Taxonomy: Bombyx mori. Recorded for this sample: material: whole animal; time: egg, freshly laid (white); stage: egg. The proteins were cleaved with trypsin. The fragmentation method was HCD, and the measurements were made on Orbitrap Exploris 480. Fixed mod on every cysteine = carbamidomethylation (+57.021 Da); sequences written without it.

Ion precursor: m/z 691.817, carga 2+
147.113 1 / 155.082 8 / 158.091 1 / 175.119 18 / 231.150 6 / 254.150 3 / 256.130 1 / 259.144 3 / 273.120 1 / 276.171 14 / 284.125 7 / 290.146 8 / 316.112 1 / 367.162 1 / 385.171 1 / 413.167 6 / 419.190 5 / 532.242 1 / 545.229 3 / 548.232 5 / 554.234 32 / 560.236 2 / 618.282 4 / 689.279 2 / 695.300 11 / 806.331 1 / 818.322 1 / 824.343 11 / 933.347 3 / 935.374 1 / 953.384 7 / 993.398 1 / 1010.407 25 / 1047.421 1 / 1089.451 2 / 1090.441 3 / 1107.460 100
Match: FKPGEEFEEDR
Match probability: 0.99
PTMs: none | Molecular formula: C61H87N15O22 | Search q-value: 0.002
Peak assignments:
155.082,int. PG
158.091,y1-NH3
175.119,y1
259.144,b2-NH3
273.120,y2-NH3
276.171,b2
284.125,int. PGE
290.146,y2
316.112,int. GEE
413.167,int. PGEE
419.190,y3
545.229,y9-H2O^2
548.232,y4
554.234,y9^2
560.236,int. PGEEF
618.282,y10^2
689.279,int. PGEEFE
695.300,y5
806.331,y6-H2O
824.343,y6
935.374,y7-H2O
953.384,y7
1010.407,y8
1089.451,y9-H2O
1090.441,y9-NH3
1107.460,y9